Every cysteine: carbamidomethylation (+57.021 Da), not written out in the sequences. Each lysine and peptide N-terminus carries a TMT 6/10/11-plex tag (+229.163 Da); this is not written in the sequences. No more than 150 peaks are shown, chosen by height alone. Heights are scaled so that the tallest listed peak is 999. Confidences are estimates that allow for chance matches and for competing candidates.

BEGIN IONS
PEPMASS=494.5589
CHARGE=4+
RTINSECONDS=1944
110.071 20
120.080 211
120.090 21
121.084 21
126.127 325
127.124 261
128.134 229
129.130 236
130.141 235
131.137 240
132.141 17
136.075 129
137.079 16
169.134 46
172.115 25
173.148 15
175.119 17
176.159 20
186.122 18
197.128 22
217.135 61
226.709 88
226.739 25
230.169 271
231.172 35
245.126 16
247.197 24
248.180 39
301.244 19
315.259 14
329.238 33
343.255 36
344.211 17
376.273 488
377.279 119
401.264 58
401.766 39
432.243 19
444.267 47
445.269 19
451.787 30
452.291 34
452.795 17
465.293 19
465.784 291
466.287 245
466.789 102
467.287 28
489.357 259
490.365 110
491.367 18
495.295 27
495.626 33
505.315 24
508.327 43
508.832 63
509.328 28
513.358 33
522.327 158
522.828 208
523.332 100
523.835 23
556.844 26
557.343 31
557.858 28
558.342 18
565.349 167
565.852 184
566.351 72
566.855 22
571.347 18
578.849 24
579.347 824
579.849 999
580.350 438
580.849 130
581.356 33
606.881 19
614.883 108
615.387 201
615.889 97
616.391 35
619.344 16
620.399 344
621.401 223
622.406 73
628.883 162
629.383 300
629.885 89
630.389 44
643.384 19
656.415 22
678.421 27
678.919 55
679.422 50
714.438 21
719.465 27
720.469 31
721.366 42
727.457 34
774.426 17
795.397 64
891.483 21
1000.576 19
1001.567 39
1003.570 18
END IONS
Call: VDKELNVVMIK
Reliability: confident
Other contenders: none in contention
Modified residues: only the fixed ones
Molecular formula: C81[13C]12H162N17[15N]3O23S
Monoisotopic mass: 1974.2156 Da
Explained intensity: 67%
Cleavages seen: 10 of 10
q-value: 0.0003
Observed mass: 1974.206 Da
Order not fixed by the main ion series: none
Peak identities:
* 126.127 = reporter ion
* 127.124 = reporter ion
* 128.134 = reporter ion
* 129.130 = reporter ion
* 130.141 = reporter ion
* 131.137 = reporter ion
* 132.141 = reporter ion M+1
* 230.169 = cleaved tag
* 231.172 = cleaved tag M+1
* 301.244 = a1
* 329.238 = b1
* 376.273 = y1
* 377.279 = y1 M+1
* 401.264 = b3^2
* 401.766 = b3^2 M+1
* 444.267 = b2
* 445.269 = b2 M+1
* 465.784 = b4^2
* 466.287 = b4^2 M+1
* 466.789 = b4^2 M+2
* 467.287 = b4^2 M+3
* 489.357 = y2
* 490.365 = y2 M+1
* 491.367 = y2 M+2
* 522.327 = b5^2
* 578.849 = y8-H2O^2
* 579.347 = b6^2
* 579.849 = b6^2 M+1
* 580.350 = b6^2 M+2
* 580.849 = b6^2 M+3
* 620.399 = y3
* 621.401 = y3 M+1
* 622.406 = y3 M+2
* 628.883 = b7^2
* 678.421 = b8^2
* 714.438 = int(KELN)
* 719.465 = y4

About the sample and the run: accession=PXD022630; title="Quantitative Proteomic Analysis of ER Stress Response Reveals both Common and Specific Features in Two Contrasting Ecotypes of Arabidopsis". The sample originates from Arabidopsis thaliana. Sample details: material: whole seedlings. Enzyme used for proteolysis: trypsin. Spectra were acquired by HCD fragmentation; the instrument was Q Exactive.